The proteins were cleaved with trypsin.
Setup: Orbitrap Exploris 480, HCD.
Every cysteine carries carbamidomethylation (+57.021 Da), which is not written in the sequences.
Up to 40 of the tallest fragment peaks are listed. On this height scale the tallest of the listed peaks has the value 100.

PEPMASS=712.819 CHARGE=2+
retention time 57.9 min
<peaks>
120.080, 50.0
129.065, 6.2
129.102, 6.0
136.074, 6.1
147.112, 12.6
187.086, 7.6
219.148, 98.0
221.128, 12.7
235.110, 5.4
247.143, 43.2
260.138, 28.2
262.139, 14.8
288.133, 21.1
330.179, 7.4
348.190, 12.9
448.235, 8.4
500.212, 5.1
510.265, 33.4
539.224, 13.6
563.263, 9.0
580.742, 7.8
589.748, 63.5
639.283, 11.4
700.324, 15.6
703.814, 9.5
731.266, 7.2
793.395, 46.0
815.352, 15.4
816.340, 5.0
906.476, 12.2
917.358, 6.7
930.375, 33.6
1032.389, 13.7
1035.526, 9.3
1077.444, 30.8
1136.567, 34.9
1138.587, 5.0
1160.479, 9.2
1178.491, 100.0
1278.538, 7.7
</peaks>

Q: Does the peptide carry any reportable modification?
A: No reportable modification.

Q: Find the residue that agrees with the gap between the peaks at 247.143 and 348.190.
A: The two peaks differ by 101.047; this matches threonine (T), residue mass 101.048.

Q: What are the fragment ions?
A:
120.080: F immonium
129.102: y1-H2O+
147.112: y1+
219.148: a2+
247.143: b2+
262.139: y2+
330.179: b3-H2O+
348.190: b3+
448.235: y4+
539.224: y9++
563.263: y5+
580.742: y10-H2O++
589.748: y10++
639.283: y11++
700.324: y6+
703.814: precursor-H2O++
815.352: y7+
930.375: y8+
1077.444: y9+
1160.479: y10-H2O+
1178.491: y10+

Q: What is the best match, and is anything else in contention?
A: FVTFDDHDSVDK
ID confidence: 0.99

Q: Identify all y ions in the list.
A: y1, y2, y4, y5, y6, y7, y8, y9, y10 and y11.

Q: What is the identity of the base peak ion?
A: Peak m/z 1178.491 -> y10+: the last 10 residues (TFDDHDSVDK), charge 1+.

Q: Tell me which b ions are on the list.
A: b2 and b3.